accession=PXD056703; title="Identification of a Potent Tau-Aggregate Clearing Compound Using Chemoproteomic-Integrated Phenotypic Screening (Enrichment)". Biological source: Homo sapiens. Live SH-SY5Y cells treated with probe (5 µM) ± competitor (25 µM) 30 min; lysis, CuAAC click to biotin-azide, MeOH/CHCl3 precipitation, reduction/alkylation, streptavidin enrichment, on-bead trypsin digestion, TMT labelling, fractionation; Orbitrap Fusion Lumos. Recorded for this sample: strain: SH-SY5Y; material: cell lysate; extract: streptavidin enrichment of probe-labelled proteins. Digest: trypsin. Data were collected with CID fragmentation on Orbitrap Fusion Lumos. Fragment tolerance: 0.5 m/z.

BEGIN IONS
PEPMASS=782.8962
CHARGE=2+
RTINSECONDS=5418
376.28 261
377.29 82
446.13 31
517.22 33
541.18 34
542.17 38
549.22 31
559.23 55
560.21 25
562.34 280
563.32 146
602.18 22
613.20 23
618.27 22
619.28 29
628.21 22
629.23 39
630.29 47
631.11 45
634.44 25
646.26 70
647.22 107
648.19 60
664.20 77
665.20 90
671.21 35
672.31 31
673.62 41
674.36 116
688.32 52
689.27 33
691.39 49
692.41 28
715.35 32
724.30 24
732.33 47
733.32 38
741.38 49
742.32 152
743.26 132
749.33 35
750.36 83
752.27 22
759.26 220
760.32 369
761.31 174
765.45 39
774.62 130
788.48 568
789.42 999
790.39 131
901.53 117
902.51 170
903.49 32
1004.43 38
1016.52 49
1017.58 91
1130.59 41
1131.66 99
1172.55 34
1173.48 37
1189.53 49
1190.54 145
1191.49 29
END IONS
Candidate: FASENDLPEWK(+229.16) 99%
PTMs: a TMT 6/10/11-plex tag on K11
Chemical formula: C69[13C]4H106N15[15N]O22
Mass error: +0.4 ppm
Backbone bonds with an ion: 8 of 10
Protein: Ran-specific GTPase-activating protein (RANBP1, P43487)
Taxon: Homo sapiens
Measured neutral mass: 1563.778 Da
What each peak is: y1+ = 376.28, y1+ isotope = 377.29, b5+ = 549.22, y2+ = 562.34, y8++ = 630.29, b6-H2O+ = 646.26, b6-NH3+ = 647.22, b6-NH3+ isotope = 648.19, b6+ = 664.20, y3+ = 691.39, y3+ isotope = 692.41, a7+ = 749.33, b7-H2O+ = 759.26, b7-NH3+ = 760.32, b7-NH3+ isotope = 761.31, y4+ = 788.48, y5+ = 901.53, y6+ = 1016.52, y7+ = 1130.59, b10-NH3+ = 1172.55, b10+ = 1189.53